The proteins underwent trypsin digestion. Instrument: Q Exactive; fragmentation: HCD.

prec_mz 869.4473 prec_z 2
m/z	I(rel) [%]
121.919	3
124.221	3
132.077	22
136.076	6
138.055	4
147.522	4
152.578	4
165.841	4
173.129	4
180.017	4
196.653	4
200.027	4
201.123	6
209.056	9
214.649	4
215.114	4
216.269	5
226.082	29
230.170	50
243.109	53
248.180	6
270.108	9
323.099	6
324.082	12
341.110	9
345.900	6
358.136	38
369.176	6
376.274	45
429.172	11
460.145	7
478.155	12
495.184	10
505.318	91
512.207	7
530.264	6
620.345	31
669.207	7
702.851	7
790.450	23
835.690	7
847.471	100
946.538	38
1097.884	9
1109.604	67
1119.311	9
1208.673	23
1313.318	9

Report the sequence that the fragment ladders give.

Precursor: m/z 869.4473; charge: 2+; neutral mass: 1736.880 Da.

Start at 19.018 (water plus a proton) and follow the y series from the C-terminus:
y1 376.274: +357.256 = K(+229.16)
y2 505.318: +129.044 = E
y3 620.345: +115.027 = D
y5 790.450: +170.105 = possibly A + V, or G + L/I (order not shown)
y6 847.471: +57.021 = G
y7 946.538: +99.067 = V
y8 1109.604: +163.066 = Y
y9 1208.673: +99.069 = V
How far from the last y ion to MH+? 529.21 = an unresolved gap

The b-ion series, read from the N-terminus, with a start of 1.007 (one proton):
b2 243.109: +242.102 = possibly N + Q (order not shown)
b3 358.136: +115.027 = D
b4 429.172: +71.036 = A

b 429.172 plus y 1208.673 differs from the neutral mass plus two protons by 101.05 = T

These singly charged ions give only part of the sequence: <242.102>DATVYVG<170.105>DEK[TMT6plex].

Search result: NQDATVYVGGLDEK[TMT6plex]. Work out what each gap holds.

242.102 = NQ (calculated 242.102)
170.105 = GL (calculated 170.106)
Whole peptide: calculated 1736.878 Da, measured 1736.880.

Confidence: 99%
Ions assigned: y6 847.471, y2 505.318, y8 1109.604, b2 243.109, intact tag 230.170, y1 376.274, b3 358.136, y7 946.538, y3 620.345, b2-NH3 226.082, y5 790.450, y9 1208.673, b4 429.172, b3-NH3 341.110, b5-H2O 512.207, imm Y 136.076, int(TV) 201.123, int(TV-CO) 173.129, a2 215.114